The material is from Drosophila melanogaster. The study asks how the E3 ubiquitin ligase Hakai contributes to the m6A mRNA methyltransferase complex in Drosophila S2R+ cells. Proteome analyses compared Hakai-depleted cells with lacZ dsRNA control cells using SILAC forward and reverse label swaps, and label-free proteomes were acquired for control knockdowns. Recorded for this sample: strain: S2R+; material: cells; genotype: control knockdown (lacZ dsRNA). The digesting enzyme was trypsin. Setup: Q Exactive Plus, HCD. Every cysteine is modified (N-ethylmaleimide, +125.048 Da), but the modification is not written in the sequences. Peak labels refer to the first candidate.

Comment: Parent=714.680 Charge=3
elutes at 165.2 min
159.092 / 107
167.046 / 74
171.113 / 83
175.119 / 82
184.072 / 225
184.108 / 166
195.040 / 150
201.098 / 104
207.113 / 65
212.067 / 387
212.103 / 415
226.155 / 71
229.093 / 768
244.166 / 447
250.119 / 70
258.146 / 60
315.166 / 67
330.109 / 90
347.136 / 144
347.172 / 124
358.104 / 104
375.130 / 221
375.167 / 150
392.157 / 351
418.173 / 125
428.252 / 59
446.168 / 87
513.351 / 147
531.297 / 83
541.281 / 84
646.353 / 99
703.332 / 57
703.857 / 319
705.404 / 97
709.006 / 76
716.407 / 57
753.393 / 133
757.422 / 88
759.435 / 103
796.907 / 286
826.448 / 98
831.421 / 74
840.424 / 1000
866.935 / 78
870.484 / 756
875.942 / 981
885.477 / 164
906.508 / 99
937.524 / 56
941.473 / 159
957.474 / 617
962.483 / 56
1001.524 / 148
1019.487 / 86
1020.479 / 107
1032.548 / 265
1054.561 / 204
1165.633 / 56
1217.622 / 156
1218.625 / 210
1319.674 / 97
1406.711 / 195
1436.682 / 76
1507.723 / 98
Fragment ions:
244.166: y2
513.351: y4
757.422: y6
885.477: y7
1032.548: y8
1218.625: y9
1319.674: y10
1406.711: y11
703.857: y11(2+)
753.393: y12(2+)
796.907: y13(2+)
840.424: y14(2+)
875.942: y15(2+)
957.474: y16(2+)
229.093: b2
392.157: b3
226.155: y2-H2O
831.421: y14-H2O(2+)
866.935: y15-H2O(2+)
212.067: b2-NH3
375.130: b3-NH3
446.168: b4-NH3
201.098: a2
709.006: p-NH3(3+)
375.167: internal STW
159.092: Imm-W
Likeliest peptide: NNYASSVSTWFQEDRIPK
Estimated probability: 99%
Other possibilities: nothing close
Chemical formula: C95H140N26O31
Backbone bonds with an ion: 13 of 17
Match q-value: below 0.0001
Observed mass: 2141.018 Da